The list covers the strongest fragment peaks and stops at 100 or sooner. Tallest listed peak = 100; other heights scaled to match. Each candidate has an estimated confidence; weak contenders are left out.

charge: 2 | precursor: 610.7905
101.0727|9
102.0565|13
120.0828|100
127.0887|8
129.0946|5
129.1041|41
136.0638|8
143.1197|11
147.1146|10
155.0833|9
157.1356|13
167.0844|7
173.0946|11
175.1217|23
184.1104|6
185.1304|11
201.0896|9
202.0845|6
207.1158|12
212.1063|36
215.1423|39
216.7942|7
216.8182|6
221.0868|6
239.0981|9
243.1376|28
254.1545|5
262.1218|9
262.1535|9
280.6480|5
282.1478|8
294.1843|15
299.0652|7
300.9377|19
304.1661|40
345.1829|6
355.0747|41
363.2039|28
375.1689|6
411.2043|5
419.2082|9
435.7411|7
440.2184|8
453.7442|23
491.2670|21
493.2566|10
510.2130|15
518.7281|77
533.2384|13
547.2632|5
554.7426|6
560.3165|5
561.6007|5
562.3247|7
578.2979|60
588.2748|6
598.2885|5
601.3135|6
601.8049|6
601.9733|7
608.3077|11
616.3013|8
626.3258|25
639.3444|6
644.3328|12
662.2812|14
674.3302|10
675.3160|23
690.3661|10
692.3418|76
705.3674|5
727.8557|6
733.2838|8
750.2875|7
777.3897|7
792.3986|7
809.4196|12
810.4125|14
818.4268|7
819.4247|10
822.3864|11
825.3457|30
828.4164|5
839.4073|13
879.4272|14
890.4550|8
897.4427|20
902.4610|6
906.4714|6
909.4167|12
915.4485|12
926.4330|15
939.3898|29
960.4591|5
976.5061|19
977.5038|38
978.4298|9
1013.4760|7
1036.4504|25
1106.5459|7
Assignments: 175.1217: y1 +R | 304.1661: y2 +E | 533.2384: y4 +ND | 662.2812: y5 +E | 825.3457: y6 +Y | 939.3898: y7 +N | 1036.4504: y8 +P | 518.7281: y8^2 | 185.1304: b2 +IA | 510.2130: y8-NH3^2 | 157.1356: a2 | 102.0565: E immonium
Leading candidate: IAPNYENDER (0.99)
Calculated monoisotopic mass: 1219.5469 Da
Share of listed intensity explained: 20%
Measured neutral mass: 1219.566 Da

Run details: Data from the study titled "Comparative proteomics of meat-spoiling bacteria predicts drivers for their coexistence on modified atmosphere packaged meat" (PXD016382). The sample: material: bacterial cells; medium: meat simulation medium; time: exponential growth phase. Proteins were proteolysed with trypsin. Note that the data were acquired on Q Exactive HF-X with HCD fragmentation.